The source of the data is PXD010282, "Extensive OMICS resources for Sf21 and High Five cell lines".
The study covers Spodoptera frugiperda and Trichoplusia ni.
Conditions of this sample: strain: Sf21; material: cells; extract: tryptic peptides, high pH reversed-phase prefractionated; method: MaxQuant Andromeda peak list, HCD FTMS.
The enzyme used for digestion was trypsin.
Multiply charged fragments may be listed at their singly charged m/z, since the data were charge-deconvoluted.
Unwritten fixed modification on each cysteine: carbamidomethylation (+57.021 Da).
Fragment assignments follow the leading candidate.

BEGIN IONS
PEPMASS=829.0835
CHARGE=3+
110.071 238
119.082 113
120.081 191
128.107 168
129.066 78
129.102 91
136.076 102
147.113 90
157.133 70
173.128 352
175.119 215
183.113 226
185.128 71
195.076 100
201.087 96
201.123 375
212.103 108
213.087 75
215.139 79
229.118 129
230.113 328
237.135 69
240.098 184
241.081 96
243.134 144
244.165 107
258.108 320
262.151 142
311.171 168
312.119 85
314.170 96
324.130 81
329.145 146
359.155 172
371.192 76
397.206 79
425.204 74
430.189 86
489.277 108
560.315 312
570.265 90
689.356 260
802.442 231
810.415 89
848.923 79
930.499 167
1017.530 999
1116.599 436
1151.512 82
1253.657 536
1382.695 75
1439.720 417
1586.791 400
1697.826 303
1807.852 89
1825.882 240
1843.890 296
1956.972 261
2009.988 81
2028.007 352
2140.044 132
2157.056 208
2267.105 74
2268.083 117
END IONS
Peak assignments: 175.119 -> y1 +R; 262.151 -> y2 +S; 489.277 -> y4 +NI; 560.315 -> y5 +A; 689.356 -> y6 +E; 802.442 -> y7 +L; 930.499 -> y8 +Q; 1017.530 -> y9 +S; 1116.599 -> y10 +V; 1253.657 -> y11 +H; 1382.695 -> y12 +E; 1439.720 -> y13 +G; 1586.791 -> y14 +F; 1843.890 -> y16 +EQ; 1956.972 -> y17 +L; 2028.007 -> y18 +A; 2157.056 -> y19 +E; 201.123 -> b2 +VT; 1697.826 -> y15-NH3; 848.923 -> y15-H2O++; 1825.882 -> y16-H2O; 2009.988 -> y18-H2O; 2140.044 -> y19-NH3; 2267.105 -> y20-H2O; 2268.083 -> y20-NH3; 183.113 -> b2-H2O; 311.171 -> b3-H2O; 173.128 -> a2; 157.133 -> internal AL-CO; 185.128 -> internal AL; 201.087 -> internal EA; 212.103 -> internal TQ-H2O; 215.139 -> internal LE-CO; 230.113 -> internal TQ; 237.135 -> internal HV; 240.098 -> internal QE-H2O; 243.134 -> internal LE; 258.108 -> internal QE; 314.170 -> internal EAL; 324.130 -> internal GEH; 329.145 -> internal QEA; 359.155 -> internal TQE; 371.192 -> internal LEQ; 430.189 -> internal TQEA; 110.071 -> imm. H; 120.081 -> imm. F
Proposed peptide: VTQEALEQFGEHVSQLEANISR 0.99
PTMs: none; Matched intensity: 85%; Bonds covered: 18 of 21; Taxon: Spodoptera frugiperda; Neutral mass: 2484.229 Da